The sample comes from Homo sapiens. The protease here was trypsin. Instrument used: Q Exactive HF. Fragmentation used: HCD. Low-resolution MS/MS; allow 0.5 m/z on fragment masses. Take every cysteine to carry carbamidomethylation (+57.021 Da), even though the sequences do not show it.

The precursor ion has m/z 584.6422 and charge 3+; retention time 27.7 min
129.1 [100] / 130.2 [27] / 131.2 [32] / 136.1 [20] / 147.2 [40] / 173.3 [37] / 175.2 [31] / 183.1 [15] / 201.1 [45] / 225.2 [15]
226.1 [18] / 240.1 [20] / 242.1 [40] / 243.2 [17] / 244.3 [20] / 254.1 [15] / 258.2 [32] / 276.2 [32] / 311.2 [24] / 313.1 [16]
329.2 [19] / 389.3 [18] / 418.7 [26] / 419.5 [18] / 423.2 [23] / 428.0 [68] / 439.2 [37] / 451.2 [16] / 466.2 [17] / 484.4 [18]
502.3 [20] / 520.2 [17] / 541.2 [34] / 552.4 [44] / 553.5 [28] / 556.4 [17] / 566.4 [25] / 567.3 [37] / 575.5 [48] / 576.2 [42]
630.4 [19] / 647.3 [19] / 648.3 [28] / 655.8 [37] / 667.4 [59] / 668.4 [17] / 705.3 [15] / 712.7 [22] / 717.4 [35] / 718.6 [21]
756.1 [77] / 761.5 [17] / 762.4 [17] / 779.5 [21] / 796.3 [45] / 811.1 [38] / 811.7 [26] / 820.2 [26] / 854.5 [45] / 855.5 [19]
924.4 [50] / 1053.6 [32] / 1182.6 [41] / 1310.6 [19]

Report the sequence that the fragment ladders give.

The precursor's neutral mass is 1750.905 Da, given m/z 584.6422 and charge 3+.

y ions in order from the C-terminus, measured from water plus a proton (19.018):
y1 175.2: +156.2 = R
y3 439.2: +264.0 = a gap (could be T + Y, in either order)
y4 552.4: +113.2 = L/I
y5 667.4: +115.0 = D
y6 796.3: +128.9 = E
y7 924.4: +128.1 = K/Q
y8 1053.6: +129.2 = E
y9 1182.6: +129.0 = E
y10 1310.6: +128.0 = K/Q
The gap from the last y ion to the whole peptide (MH+) is 441.3, which corresponds to a gap, left open

Beginning at a proton (1.007), read the b ions from the N-terminus:
b2 242.1: +241.1 = a gap (could be K/Q + L/I, in either order)
b3 329.2: +87.1 = S

b 329.2 plus y 1310.6 differs from the neutral mass plus two protons by 113.1 = L/I

That gives [gap 241.1]SL(K/Q)EE(K/Q)EDL[gap 264.0]R; these steps do not settle the rest. L stands for leucine or isoleucine, which have the same mass.

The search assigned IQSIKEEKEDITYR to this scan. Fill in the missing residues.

The gap of 241.1 is IQ, calculated 241.143.
The gap of 264.0 is TY, calculated 264.111.
The peptide's calculated mass is 1750.910 Da.

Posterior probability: 99%
Peak assignments: imm(Y) at 136.1, y1 at 175.2, b2-NH3 at 225.2, b2 at 242.1, b3-H2O at 311.2, b3 at 329.2, y3 at 439.2, y4 at 552.4, y10-NH3^2 or y10-H2O^2 at 647.3, b11-H2O^2 at 648.3, y10^2 at 655.8, y5 at 667.4, y5+i at 668.4, y11^2 at 712.7, y12^2 at 756.1, y6 at 796.3, y13^2 at 820.2, y7 at 924.4, y8 at 1053.6, y9 at 1182.6, y10 at 1310.6